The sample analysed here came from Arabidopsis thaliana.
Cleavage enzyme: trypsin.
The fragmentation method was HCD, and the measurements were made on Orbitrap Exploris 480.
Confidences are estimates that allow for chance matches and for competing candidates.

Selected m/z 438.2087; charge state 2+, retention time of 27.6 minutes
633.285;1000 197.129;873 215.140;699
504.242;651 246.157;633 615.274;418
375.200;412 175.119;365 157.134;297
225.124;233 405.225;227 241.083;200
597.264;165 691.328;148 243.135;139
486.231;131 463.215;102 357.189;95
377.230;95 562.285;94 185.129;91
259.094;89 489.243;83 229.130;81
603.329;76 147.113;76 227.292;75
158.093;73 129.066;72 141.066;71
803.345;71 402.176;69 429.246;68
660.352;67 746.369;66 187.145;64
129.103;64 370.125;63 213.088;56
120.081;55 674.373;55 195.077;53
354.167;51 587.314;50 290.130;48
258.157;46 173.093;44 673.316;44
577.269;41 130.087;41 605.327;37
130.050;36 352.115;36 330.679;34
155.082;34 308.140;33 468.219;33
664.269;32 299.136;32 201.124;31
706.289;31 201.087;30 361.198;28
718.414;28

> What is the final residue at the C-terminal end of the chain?
Residue: arginine (R).

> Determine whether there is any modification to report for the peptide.
The answer is no.

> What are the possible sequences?
ELEEEAR
Confidence in the match: 99%

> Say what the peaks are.
633.285 [y5] | 215.140 [a2] | 504.242 [y4] | 246.157 [y2] | 615.274 [y5-18] | 375.200 [y3] | 175.119 [y1] | 225.124 [b2-18] | 241.083 [EE-18 internal] | 243.135 [b2] | 486.231 [y4-18] | 357.189 [y3-18] | 259.094 [EE internal] | 229.130 [y2-17] | 158.093 [y1-17] | 746.369 [y6] | 354.167 [b3-18] | 173.093 [EA-28 internal] | 308.140 [y5-18^2] | 201.087 [EA internal]

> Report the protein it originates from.
26S rRNA (cytosine-C(5))-methyltransferase NOP2B (NOP2B, Q8VYM6), residues 181 to 187 (shared; other genes: 12).

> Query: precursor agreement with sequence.
The calculated m/z is 438.2089, so the error is -0.4 ppm.

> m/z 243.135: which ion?
Identity of m/z 243.135: b2 - the first 2 residues (EL), charge 1+.